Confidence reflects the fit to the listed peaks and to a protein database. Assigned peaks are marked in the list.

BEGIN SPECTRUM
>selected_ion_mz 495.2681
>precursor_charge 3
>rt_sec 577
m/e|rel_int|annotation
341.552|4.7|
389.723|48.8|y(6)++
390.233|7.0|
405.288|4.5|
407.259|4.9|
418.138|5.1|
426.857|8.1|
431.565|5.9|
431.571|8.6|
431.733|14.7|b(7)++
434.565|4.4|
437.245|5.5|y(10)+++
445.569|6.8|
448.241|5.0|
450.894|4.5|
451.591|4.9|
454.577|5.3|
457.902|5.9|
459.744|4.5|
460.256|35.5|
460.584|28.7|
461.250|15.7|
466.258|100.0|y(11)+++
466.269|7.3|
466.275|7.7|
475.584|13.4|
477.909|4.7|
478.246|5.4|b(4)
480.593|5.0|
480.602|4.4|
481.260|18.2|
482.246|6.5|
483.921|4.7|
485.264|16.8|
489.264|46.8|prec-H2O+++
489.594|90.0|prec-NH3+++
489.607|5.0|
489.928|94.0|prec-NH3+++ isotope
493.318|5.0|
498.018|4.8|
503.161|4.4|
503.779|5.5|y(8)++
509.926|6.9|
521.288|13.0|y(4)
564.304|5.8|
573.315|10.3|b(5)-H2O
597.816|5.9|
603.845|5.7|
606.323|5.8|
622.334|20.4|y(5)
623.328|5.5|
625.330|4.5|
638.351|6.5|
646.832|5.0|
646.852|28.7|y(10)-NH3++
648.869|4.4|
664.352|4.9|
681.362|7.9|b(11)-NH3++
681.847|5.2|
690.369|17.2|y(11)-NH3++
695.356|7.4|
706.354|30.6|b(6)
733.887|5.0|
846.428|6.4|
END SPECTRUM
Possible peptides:
- SSFRLDRTKMRS, probability 90%
Elemental formula: C61H106N22O19S; Precursor error: +6.7 ppm; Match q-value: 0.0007; From protein: Carbonic anhydrase 5A, mitochondrial (Ca5a, P23589); Taxon: Mus musculus

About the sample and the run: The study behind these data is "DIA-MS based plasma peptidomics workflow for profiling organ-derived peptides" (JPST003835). Source species: Mus musculus. Sample conditions: material: liver; extract: endogenous peptide extract. No protease step here; the peptides were measured undigested. Instrument: timsTOF HT.